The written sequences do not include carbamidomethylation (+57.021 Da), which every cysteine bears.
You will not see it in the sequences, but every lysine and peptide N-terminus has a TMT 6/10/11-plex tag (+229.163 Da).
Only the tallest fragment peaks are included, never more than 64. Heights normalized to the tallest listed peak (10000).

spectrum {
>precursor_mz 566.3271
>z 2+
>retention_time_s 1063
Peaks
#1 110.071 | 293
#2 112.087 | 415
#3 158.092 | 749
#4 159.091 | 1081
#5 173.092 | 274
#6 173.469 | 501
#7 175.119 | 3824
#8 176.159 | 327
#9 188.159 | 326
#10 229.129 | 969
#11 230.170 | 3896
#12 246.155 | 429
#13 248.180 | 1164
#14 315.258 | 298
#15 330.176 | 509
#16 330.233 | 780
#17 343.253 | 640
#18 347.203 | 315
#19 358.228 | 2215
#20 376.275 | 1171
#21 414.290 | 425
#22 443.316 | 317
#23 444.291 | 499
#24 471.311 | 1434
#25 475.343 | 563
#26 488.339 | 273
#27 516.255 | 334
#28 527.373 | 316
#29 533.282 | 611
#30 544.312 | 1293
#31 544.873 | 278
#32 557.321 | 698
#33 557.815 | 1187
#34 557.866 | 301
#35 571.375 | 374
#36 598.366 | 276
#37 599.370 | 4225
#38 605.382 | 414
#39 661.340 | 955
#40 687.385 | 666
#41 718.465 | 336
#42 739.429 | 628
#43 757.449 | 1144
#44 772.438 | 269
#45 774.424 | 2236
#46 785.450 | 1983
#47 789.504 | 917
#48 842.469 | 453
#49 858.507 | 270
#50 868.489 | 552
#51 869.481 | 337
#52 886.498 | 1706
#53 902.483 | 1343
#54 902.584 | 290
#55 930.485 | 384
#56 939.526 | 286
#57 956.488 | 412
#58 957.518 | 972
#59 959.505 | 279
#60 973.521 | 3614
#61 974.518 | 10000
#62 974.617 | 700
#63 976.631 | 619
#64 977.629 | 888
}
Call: QLQWTAR (secure, 99%)
Mods: only the fixed ones; Theoretical neutral mass: 1130.6399 Da; Error: -0.3 ppm; Matched intensity: 51%; Cleavages seen: 6 of 6
Identified fragments: b3 599.370, whole tag 230.170, y1 175.119, y6 774.424, b1 358.228, b4 785.450, b5 886.498, b2 471.311, p-NH3++ 557.815, a4 757.449, imm. W 159.091, y2-NH3 229.129, y5 661.340, a1 330.233, y1-NH3 158.092, p-H2O++ 557.321, y4 533.282, b5-H2O 868.489, y3-NH3 330.176, y2 246.155, imm. R-NH3 112.087, a3 571.375, y4-NH3 516.255, a2 443.316, y3 347.203, b6-H2O 939.526, int(TA) 173.092, a5 858.507

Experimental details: Sample organism: Thermochaetoides thermophila. Experimental condition: strain: CGMCC 3.17990; material: mycelium; medium: CCM medium; time: 3 days growth; temperature: 30, 50 and 55 °C mixed in one TMT set; fraction: 7. For digestion, trypsin was used. Precursors were fragmented using HCD; instrument: Q Exactive Plus.